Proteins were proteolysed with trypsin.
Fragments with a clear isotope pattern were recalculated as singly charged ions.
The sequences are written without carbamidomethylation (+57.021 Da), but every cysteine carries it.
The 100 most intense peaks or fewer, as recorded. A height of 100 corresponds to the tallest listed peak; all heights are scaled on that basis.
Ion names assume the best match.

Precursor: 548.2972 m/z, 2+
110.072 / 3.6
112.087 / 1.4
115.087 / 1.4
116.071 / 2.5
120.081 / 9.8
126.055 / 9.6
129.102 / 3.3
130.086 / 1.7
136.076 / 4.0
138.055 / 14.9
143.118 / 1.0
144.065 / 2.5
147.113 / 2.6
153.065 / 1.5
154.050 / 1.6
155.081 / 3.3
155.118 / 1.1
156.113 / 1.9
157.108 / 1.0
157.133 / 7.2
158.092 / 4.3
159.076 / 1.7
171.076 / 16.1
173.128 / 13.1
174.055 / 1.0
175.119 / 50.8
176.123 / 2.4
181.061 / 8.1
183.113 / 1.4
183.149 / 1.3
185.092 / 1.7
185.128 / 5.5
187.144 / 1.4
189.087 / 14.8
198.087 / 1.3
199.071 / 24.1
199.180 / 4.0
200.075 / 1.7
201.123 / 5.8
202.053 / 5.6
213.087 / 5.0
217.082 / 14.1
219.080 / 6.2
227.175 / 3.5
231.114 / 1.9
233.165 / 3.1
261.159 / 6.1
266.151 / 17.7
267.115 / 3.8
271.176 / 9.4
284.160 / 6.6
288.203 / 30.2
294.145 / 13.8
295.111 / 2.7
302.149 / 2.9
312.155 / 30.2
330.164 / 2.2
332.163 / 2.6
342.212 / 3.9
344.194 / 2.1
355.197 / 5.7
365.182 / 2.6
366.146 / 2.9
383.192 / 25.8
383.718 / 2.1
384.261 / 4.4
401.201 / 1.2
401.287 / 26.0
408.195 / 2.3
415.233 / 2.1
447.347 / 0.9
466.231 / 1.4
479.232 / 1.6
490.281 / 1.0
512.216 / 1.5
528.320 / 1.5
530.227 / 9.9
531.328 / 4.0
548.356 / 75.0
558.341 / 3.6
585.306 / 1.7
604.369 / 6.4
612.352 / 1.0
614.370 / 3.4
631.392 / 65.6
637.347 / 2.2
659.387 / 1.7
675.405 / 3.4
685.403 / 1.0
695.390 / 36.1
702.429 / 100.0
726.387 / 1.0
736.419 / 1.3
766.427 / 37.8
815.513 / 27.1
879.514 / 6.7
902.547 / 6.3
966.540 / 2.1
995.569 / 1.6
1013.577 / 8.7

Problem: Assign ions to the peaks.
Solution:
175.119 y1 +R
288.203 y2 +I
401.287 y3 +L
695.390 y5 +M[Oxidation]F
766.427 y6 +A
383.718 y6^2
879.514 y7 +L
966.540 y8 +S
217.082 b2 +ES
330.164 b3 +L
401.201 b4 +A
157.108 y1-18
158.092 y1-17
271.176 y2-17
384.261 y3-17
531.328 y4-17
631.392 y5-64
702.429 y6-64
815.513 y7-64
902.547 y8-64
199.071 b2-18
312.155 b3-18
383.192 b4-18
530.227 b5-18
189.087 a2
157.133 internal LA-28
173.128 internal SL-28
183.113 internal SL-18
185.128 internal LA
199.180 internal LI-28
201.123 internal SL
219.080 internal AM[Oxidation]
227.175 internal LI
233.165 internal FL-28
261.159 internal FL
267.115 internal M[Oxidation]F-28
295.111 internal M[Oxidation]F
332.163 internal LAM[Oxidation]
366.146 internal AM[Oxidation]F
408.195 internal M[Oxidation]FL
479.232 internal LAM[Oxidation]F
112.087 imm R-17
120.081 imm F
176.123 y1 iso1
200.075 b2-18 iso1

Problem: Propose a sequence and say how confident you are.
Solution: ESLAM[Oxidation]FLIR
Conf.: 0.99

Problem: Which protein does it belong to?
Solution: Rabankyrin-5 (LOC118274520, A0A9R0EP20, Spodoptera frugiperda), residues 753 to 761; number of other genes with the same peptide: 2.

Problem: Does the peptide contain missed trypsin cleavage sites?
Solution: Zero.